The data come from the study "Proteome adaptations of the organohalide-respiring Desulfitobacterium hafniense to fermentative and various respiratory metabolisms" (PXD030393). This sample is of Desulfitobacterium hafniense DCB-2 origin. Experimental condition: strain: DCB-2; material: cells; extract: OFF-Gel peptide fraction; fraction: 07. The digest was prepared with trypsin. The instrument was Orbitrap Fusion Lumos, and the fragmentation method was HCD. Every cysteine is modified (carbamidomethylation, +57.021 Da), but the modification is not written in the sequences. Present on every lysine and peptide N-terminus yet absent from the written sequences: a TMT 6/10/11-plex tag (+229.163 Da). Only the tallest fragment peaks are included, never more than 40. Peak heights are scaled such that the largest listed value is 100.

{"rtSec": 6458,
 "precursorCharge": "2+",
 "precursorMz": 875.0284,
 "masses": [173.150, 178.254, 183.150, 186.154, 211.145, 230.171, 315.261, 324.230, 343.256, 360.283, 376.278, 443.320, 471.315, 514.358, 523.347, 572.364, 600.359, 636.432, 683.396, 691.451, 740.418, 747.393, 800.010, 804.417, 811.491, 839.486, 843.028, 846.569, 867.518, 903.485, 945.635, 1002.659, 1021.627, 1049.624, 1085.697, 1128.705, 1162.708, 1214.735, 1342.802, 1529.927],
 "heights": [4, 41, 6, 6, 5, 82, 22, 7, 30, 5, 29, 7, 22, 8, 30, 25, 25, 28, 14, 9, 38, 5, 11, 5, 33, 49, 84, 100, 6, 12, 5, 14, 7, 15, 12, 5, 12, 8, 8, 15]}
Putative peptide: LQEM[Oxidation]GVPILFK (confidence 99%)
Molecular formula: C76[13C]8H139N15[15N]2O20S | Theoretical neutral mass: 1748.0312 Da | Precursor error: +6.3 ppm | Cleavages seen: 9 of 10 | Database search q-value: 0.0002 | From protein: Fumarate reductase/succinate dehydrogenase flavoprotein domain protein (Dhaf_2507, B8FUC1) | Organism: Desulfitobacterium hafniense
Annotated peaks:
- PI-CO internal, 183.150
- PI internal, 211.145
- intact tag, 230.171
- a1, 315.261
- PIL internal, 324.230
- b1, 343.256
- y1, 376.278
- a2, 443.320
- b2, 471.315
- y2, 523.347
- a3, 572.364
- b3, 600.359
- y3, 636.432
- b4-CH4SO, 683.396
- b5-CH4SO, 740.418
- b4, 747.393
- b5, 804.417
- b6-CH4SO, 839.486
- parent-CH4SO^2, 843.028
- y5, 846.569
- b6, 903.485
- y6, 945.635
- y7, 1002.659
- b8-CH4SO, 1049.624
- y8-CH4SO, 1085.697
- b9-CH4SO, 1162.708
- y9-CH4SO, 1214.735
- y10-CH4SO, 1342.802